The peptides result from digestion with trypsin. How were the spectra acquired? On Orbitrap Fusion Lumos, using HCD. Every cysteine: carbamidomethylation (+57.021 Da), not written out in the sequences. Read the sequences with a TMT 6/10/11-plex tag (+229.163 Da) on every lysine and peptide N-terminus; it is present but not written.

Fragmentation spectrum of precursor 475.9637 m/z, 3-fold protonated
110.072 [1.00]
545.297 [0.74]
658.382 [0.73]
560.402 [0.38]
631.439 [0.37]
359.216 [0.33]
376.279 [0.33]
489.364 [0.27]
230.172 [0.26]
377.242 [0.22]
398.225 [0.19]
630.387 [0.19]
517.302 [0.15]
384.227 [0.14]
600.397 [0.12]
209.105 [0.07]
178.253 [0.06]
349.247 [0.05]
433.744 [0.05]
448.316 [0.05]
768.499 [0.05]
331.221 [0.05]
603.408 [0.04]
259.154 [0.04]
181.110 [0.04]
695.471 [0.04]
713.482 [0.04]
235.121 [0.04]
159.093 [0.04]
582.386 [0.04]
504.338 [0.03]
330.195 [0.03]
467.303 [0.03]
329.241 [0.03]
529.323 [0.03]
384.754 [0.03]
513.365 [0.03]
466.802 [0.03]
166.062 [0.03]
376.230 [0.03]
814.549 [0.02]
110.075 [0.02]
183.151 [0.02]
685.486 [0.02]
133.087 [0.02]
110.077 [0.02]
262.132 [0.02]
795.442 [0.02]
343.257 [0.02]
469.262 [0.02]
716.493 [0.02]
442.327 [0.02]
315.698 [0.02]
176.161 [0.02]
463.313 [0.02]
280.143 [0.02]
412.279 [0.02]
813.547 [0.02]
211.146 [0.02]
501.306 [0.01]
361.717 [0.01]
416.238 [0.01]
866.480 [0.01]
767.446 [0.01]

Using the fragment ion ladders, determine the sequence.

Precursor (3+) at m/z 475.9637: neutral mass 1424.869 Da.

From a start of water plus a proton (19.018), the y ions read from the C-terminal end:
y1 376.279: +357.261 = K(+229.16)
y2 489.364: +113.085 = L/I
y3 560.402: +71.038 = A
y4 631.439: +71.037 = A
y5 768.499: +137.060 = H
What is left from the last y ion to MH+: 657.38 = residues left unassigned

b ions in order from the N-terminus, measured from a proton (1.007):
b1 359.216: +358.209 = E with the terminal +229.16
b2 545.297: +186.081 = W
b3 658.382: +113.085 = L/I
b4 795.442: +137.060 = H
b5 866.480: +71.038 = A
What is left from the last b ion to MH+ less water: 541.39 = residues left unassigned

Matched to EWIHAALK, 1424.855 Da calc. These steps cannot tell L from I.

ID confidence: very strong
Peak identities: 110.072 (imm H), 159.093 (imm W), 181.110 (int(HA-CO)), 209.105 (int(HA)), 230.172 (cleaved tag), 280.143 (int(HAA)), 331.221 (a1+), 359.216 (b1+), 376.279 (y1+), 384.754 (y5++), 398.225 (b4++), 433.744 (b5++), 469.262 (b6++), 489.364 (y2+), 517.302 (a2+), 545.297 (b2+), 560.402 (y3+), 630.387 (a3+), 631.439 (y4+), 658.382 (b3+), 767.446 (a4+), 768.499 (y5+), 795.442 (b4+), 866.480 (b5+)